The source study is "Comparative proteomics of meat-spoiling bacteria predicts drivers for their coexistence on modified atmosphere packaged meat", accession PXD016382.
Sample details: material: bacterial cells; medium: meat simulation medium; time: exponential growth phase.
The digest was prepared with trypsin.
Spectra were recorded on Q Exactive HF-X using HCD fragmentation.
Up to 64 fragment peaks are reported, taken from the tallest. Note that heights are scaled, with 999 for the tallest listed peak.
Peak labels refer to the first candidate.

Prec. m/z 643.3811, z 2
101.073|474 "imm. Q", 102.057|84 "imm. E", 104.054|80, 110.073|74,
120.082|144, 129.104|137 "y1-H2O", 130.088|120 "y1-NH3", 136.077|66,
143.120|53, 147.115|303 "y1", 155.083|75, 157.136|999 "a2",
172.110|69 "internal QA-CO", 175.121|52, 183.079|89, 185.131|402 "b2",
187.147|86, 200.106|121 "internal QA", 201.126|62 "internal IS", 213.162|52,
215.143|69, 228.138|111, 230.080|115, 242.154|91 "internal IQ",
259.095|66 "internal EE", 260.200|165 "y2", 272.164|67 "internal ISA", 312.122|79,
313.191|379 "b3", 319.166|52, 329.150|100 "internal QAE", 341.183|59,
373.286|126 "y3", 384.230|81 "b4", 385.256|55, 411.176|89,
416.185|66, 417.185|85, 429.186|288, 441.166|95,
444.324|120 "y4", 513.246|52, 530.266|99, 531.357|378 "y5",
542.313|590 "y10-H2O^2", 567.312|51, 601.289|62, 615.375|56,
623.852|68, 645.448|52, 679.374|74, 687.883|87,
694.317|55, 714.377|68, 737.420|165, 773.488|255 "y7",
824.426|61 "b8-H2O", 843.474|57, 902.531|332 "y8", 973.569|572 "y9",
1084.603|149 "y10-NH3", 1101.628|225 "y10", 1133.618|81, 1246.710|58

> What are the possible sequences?
AIQAEEISALIK - very high, 99%

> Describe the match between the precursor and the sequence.
theoretical_mz=643.3717; error=+14.6 ppm.

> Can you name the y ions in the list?
y1, y2, y3, y4, y5, y7, y8, y9 and y10.

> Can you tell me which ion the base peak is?
The ion at m/z 157.136 is a2, corresponding to the first 2 residues (AI), charge 1+, minus CO.

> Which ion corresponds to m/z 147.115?
The peak at m/z 147.115 is the ion y1, which here means the last residue (K), charge 1+.